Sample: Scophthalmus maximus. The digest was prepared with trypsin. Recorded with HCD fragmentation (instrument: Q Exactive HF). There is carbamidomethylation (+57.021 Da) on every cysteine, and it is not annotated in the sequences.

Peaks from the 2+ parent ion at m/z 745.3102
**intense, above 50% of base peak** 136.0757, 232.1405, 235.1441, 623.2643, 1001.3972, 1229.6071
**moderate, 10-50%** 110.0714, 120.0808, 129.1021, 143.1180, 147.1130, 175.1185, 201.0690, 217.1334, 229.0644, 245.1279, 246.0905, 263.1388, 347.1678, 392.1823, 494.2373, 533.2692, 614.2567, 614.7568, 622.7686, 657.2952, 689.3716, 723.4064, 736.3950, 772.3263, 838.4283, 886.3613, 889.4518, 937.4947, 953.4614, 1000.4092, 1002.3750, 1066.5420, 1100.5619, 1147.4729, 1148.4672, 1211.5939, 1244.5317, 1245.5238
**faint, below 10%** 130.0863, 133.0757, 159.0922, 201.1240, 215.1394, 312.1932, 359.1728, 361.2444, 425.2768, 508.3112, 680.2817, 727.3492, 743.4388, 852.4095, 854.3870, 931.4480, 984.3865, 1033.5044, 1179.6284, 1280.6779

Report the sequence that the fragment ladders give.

Precursor (2+) at m/z 745.3102: neutral mass 1488.606 Da.

Series: y; read from: C-terminus; start: water plus a proton (19.018):
y1 175.1185: +156.1007 = R
y2 232.1405: +57.0220 = G
y3 347.1678: +115.0273 = a mass that would fit D
y4 494.2373: +147.0695 = F
y5 657.2952: +163.0579 = Y
y6 772.3263: +115.0311 = D
y7 886.3613: +114.0350 = N
y8 1000.4092: +114.0479 = N
y9 1147.4729: +147.0637 = F
y10 1244.5317: +97.0588 = P
The last y ion falls 245.08 short of MH+, which corresponds to possibly M + N (order not shown)

Combined: [245.08]PFNNDYF[115.0273]GR. These steps give only the mass of each gap.

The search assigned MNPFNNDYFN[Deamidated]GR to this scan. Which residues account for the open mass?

245.08 = MN (calculated 245.083)
115.0273 = N[Deamidated] (calculated 115.027)
The peptide's calculated mass is 1488.609 Da.

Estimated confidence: 99%
Peak labels:
immonium F	120.0808
immonium Y	136.0757
y1	175.1185
b2-NH3	229.0644
y2	232.1405
b2	246.0905
y3	347.1678
NPF internal	359.1728
y4	494.2373
y10-NH3 2+	614.2567
y10-NH3 2+ M+1	614.7568
y10 2+	622.7686
y5	657.2952
y6	772.3263
y7	886.3613
y8	1000.4092
y9	1147.4729
y10	1244.5317